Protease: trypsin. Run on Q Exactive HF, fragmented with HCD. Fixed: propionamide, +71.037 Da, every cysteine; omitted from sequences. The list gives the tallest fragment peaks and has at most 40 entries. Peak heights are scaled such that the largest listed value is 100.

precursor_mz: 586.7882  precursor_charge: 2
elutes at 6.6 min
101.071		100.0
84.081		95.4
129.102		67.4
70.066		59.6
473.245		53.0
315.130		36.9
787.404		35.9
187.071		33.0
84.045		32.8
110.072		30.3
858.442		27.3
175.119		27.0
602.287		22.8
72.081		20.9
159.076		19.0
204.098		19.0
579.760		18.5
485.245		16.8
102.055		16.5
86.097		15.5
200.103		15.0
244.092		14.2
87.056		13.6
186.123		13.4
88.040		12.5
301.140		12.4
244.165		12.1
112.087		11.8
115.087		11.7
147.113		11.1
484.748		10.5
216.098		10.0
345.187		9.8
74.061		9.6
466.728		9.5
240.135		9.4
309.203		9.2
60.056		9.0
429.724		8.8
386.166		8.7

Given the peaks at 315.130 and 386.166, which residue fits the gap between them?
Gap: 71.036 | Match: alanine (A) | Residue mass: 71.037

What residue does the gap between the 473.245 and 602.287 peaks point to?
The observed gap, 129.042, agrees with the residue mass of glutamate (E), 129.043.

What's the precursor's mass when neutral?
Taking the proton mass 1.00728 off the m/z and then multiplying by 2 gives 1171.562 Da.

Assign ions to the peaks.
175.119 is y1+, 473.245 is y5+, 602.287 is y6+, 787.404 is y8+, 858.442 is y9+, 429.724 is y9++, 187.071 is b2+, 315.130 is b3+, 386.166 is b4+, 484.748 is y10-H2O++, 485.245 is y10-NH3++, 88.040 is a1+, 159.076 is a2+, 70.066 is immonium P, 84.045 is immonium E-H2O, 84.081 is immonium K-NH3, 101.071 is immonium Q, 102.055 is immonium E, 112.087 is immonium R-NH3

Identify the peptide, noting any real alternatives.
DAQAGKEPGGSR
Probability correct: 0.99

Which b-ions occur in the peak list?
b2, b3 and b4.